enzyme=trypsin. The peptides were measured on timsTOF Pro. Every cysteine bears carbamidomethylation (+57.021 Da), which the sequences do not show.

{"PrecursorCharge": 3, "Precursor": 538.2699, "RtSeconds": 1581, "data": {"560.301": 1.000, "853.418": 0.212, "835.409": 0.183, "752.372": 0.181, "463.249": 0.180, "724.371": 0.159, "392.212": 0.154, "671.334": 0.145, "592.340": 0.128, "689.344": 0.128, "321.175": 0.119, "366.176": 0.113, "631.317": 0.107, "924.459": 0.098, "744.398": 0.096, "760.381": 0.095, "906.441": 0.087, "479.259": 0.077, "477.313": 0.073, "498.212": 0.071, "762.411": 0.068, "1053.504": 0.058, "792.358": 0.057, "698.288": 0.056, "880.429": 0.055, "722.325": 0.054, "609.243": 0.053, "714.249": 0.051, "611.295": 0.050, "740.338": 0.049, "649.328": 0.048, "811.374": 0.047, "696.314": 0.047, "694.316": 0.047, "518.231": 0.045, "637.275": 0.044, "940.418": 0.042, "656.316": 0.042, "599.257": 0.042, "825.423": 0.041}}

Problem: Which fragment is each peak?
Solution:
* 321.175 = y3 +SSK
* 392.212 = y4 +A
* 463.249 = y5 +A
* 560.301 = y6 +P
* 689.344 = y7 +E
* 760.381 = y8 +A
* 637.275 = y12++
* 477.313 = b4
* 592.340 = b5 +D
* 752.372 = b6 +C
* 853.418 = b7 +T
* 924.459 = b8 +A
* 1053.504 = b9 +E
* 611.295 = b11++ +PA
* 671.334 = y7-H2O
* 835.409 = b7-H2O
* 906.441 = b8-H2O
* 825.423 = a7
* 366.176 = LHD internal
* 479.259 = LLHD internal

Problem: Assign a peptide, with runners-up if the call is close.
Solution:
  LLLHDCTAEPAASSK (0.99)

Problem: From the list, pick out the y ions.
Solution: y3, y4, y5, y6, y7, y8 and y12.